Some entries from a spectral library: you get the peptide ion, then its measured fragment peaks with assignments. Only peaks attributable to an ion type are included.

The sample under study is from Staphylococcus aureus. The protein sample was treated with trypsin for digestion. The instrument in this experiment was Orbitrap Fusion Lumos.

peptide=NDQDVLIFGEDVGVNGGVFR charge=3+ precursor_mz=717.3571
1352.654; 11 <y13>
1205.591; 18 <y12>
1188.565; 2 <y12-NH3>
1148.567; 5 <y11>
1019.526; 19 <y10>
1002.496; 2 <b9>
904.499; 20 <y9>
805.431; 100 <y8>
798.398; 10 <b7>
788.408; 9 <y8-NH3>
781.375; 5 <b7-NH3>
780.389; 2 <b7-H2O>
748.411; 15 <y7>
685.316; 16 <b6>
668.294; 7 <b6-NH3>
667.309; 2 <b6-H2O>
657.316; 2 <a6>
649.341; 39 <y6>
632.315; 5 <y6-NH3>
572.234; 10 <b5>
555.206; 4 <b5-NH3>
544.236; 3 <a5>
535.299; 15 <y5>
478.276; 3 <y4>
473.163; 11 <b4>
458.189; 4 <int. DQDV>
456.247; 2 <int. QDVL>
456.136; 3 <b4-NH3>
449.166; 13 <int. FGED>
359.119; 3 <int. DQD>
358.136; 3 <b3>
334.139; 4 <int. FGE>
328.185; 3 <int. DVL>
322.186; 4 <y2>
305.161; 3 <y2-NH3>
302.098; 7 <int. GED>
245.077; 2 <int. ED>
244.092; 2 <int. DQ>
230.076; 2 <b2>
215.102; 2 <int. DV>
205.097; 4 <int. FG>
187.107; 3 <int. DV-CO>
187.070; 3 <int. GE>
175.118; 4 <y1>
120.080; 11 <immonium F>
Confidence: confident

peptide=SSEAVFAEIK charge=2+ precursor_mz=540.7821
906.506; 54 <y8>
777.439; 73 <y7>
706.410; 47 <y6>
607.346; 100 <y5>
460.277; 43 <y4>
348.155; 32 <int. FAE>
286.103; 56 <b3-H2O>
175.070; 36 <b2>
147.076; 29 <a2>
129.102; 35 <y1-H2O>
120.080; 55 <immonium F>
Confidence: confident